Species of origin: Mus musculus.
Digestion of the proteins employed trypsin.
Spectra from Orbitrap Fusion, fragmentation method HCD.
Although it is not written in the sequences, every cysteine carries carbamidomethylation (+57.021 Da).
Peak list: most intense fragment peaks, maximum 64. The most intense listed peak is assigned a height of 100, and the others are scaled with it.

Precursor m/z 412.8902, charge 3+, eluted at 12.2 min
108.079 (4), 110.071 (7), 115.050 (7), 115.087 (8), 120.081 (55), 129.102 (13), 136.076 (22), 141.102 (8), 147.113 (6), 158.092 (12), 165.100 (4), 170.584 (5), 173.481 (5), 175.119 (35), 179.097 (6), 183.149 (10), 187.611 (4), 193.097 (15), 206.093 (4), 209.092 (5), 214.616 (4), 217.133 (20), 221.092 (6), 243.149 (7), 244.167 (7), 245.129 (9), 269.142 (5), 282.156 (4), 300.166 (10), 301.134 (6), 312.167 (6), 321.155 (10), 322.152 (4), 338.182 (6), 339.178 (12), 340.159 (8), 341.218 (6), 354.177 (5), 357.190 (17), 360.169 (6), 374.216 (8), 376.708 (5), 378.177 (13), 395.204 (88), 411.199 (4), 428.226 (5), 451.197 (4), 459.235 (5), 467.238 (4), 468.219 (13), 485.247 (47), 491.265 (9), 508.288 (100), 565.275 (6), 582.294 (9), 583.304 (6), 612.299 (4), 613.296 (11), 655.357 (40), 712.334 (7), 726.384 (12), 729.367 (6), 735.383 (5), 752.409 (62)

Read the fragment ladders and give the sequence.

The neutral mass of the precursor (m/z 412.8902, 3+) is 1235.649 Da.

From a start of water plus a proton (19.018), the y ions read from the C-terminal end:
y1 175.119: +156.101 = R
y2 338.182: +163.063 = Y
y3 395.204: +57.022 = G
y4 508.288: +113.084 = L/I
y5 655.357: +147.069 = F
y6 752.409: +97.052 = P
From the last y ion up to MH+: 484.25 = a gap that this step does not resolve

Take a proton (1.007) as the start and read the b series from the N-terminus:
b 357.190: +356.183 = a gap that this step does not resolve
b 485.247: +128.057 = Q
b 582.294: +97.047 = P
b 729.367: +147.073 = F

Reading, N- to C-terminus: [356.183]QPFLGYR (unresolved stretches are given as masses). Mass does not tell L from I, so L stands for either.

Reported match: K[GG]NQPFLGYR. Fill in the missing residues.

- K[GG]N: calculated 356.181, observed 356.183
Whole peptide: calculated 1235.641 Da, measured 1235.649.

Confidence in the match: 90%
Interpreted peaks:
immonium F 120.081
immonium Y 136.076
y1-NH3 158.092
b2-NH3 2+ 170.584
y1 175.119
b2 2+ 179.097
int. GY-CO 193.097
int. PF-CO 217.133
int. GY 221.092
int. PF 245.129
y2-NH3 321.155
y2 338.182
b2-H2O 339.178
b2-NH3 340.159
b2 357.190
y6 2+ 376.708
y3-NH3 378.177
y3 395.204
b3-H2O 467.238
b3-NH3 468.219
b3 485.247
y4-NH3 491.265
y4 508.288
b4-NH3 565.275
b4 582.294
y5 655.357
b5-NH3 712.334
b5 729.367
y6-NH3 735.383
y6 752.409